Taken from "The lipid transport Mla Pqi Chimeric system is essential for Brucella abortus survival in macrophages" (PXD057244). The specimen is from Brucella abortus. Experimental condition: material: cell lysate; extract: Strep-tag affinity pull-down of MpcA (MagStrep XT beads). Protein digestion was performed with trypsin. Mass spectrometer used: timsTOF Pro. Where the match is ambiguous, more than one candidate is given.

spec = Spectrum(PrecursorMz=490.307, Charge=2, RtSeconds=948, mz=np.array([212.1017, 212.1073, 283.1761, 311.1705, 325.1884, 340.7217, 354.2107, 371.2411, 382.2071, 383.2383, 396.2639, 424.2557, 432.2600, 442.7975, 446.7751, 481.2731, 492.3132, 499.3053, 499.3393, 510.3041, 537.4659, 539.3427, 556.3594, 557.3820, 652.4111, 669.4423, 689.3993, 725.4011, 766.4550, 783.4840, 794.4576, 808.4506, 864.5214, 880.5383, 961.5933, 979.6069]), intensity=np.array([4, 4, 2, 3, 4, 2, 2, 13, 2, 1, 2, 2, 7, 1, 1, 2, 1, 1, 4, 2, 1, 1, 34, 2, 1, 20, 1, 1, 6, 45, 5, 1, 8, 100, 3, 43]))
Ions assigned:
int(PN) 212.1017
a(3) 283.1761
b(3) 311.1705
int(PNL) 325.1884
y(3)-NH3 354.2107
y(3) 371.2411
int(PNLG) 382.2071
a(4) 396.2639
b(4) 424.2557
y(8)-NH3^2 432.2600
b(5) 481.2731
y(4) 499.3393
int(PNLGK) 510.3041
y(5) 556.3594
y(6)-NH3 652.4111
y(6) 669.4423
b(7)-NH3 689.3993
y(7)-NH3 766.4550
y(7) 783.4840
y(8) 880.5383
precursor 979.6069
Top candidate: VPNLGKPVR (prob. 99%)
Molecular formula: C44H78N14O11
Calculated mass: 978.5974 Da
Matched intensity: 90%
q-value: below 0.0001
From protein: L,D-TPase catalytic domain-containing protein (BruAb1_1841, Q57B29)
Location: 262-270
Taxon: Brucella abortus